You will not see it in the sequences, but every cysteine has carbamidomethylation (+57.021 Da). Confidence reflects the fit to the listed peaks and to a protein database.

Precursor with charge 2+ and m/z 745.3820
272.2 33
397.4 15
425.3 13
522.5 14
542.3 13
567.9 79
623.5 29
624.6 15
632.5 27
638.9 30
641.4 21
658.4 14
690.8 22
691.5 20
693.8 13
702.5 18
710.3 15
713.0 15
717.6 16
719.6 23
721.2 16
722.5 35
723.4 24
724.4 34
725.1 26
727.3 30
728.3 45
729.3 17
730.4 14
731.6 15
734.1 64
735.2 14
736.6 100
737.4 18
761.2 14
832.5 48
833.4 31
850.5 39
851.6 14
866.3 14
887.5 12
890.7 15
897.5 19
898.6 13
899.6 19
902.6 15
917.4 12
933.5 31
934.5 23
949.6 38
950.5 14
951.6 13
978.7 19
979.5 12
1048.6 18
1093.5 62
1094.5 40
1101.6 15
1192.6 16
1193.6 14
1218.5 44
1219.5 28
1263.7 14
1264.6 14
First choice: LLAVCTPFYYSR [confident]
Elemental formula: C70H104N16O18S; Precursor error: +4.0 ppm; Matched intensity: 30%; Bond coverage: 7 of 11; Order taken from the database: P7-F8, Y10-R12
Fragment ions:
397.4 → b4
425.3 → y3
632.5 → y10(2+)
658.4 → b6
736.6 → precursor-H2O(2+)
832.5 → y6
833.4 → y6 iso1
902.6 → b8
933.5 → y7
934.5 → y7 iso1
1093.5 → y8
1094.5 → y8 iso1
1192.6 → y9
1193.6 → y9 iso1
1263.7 → y10
1264.6 → y10 iso1

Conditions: Species sampled: Magallana gigas. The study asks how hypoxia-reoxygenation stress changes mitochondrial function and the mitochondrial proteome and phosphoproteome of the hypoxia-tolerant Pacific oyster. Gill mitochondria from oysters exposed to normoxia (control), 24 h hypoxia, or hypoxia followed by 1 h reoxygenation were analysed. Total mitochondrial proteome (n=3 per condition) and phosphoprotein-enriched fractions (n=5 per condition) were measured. The sample: material: gill mitochondria; extract: phosphoprotein-enriched mitochondrial proteins. Proteolytic enzyme: trypsin. Low-resolution MS/MS; allow 0.5 m/z on fragment masses.